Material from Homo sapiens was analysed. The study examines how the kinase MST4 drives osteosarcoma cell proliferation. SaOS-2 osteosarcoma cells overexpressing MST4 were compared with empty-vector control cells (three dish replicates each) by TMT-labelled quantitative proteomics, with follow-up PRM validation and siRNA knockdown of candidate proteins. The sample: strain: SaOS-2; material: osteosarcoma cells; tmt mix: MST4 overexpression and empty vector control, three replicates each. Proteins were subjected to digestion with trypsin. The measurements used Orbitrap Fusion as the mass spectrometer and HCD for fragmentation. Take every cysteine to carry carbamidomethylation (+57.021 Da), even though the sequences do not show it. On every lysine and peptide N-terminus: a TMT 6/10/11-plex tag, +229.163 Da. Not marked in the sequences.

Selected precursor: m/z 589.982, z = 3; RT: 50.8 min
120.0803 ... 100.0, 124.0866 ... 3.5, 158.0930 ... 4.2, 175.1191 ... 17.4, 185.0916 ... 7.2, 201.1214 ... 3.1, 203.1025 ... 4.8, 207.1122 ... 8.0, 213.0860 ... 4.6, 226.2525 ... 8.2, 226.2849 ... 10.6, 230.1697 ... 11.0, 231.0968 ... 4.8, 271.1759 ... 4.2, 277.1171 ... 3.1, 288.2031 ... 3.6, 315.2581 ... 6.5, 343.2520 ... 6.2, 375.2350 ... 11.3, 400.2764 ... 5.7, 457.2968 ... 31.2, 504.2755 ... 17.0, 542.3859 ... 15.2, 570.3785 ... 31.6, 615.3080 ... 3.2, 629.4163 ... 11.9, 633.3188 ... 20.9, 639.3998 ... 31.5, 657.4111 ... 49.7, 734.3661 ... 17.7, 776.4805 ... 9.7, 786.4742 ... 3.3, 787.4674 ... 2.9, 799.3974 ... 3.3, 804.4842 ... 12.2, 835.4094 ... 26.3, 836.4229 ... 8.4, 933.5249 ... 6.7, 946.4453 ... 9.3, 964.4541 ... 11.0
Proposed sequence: IGGLSFETTEESLR [99%]
Mods: only the fixed ones | Calculated monoisotopic mass: 1766.9253 Da | Bond coverage: 13 of 13 | From protein: Heterogeneous nuclear ribonucleoproteins A2/B1 (HNRNPA2B1, P22626) | Location: 25-38 | Specificity: one end was not made by the enzyme | Residues the ladder does not order: none
Peak identities:
m/z 120.0803: F immonium
m/z 158.0930: y1-NH3
m/z 175.1191: y1
m/z 185.0916: internal-TT-H2O
m/z 201.1214: internal-LS
m/z 203.1025: internal-TT
m/z 213.0860: internal-ET-H2O
m/z 230.1697: cleaved tag
m/z 231.0968: internal-ET
m/z 271.1759: y2-NH3
m/z 277.1171: internal-FE
m/z 288.2031: y2
m/z 315.2581: a1
m/z 343.2520: b1
m/z 375.2350: y3
m/z 400.2764: b2
m/z 457.2968: b3
m/z 504.2755: y4
m/z 542.3859: a4
m/z 570.3785: b4
m/z 615.3080: y5-H2O
m/z 629.4163: a5
m/z 633.3188: y5
m/z 639.3998: b5-H2O
m/z 657.4111: b5
m/z 734.3661: y6
m/z 776.4805: a6
m/z 786.4742: b6-H2O
m/z 804.4842: b6
m/z 835.4094: y7
m/z 933.5249: b7
m/z 946.4453: y8-H2O
m/z 964.4541: y8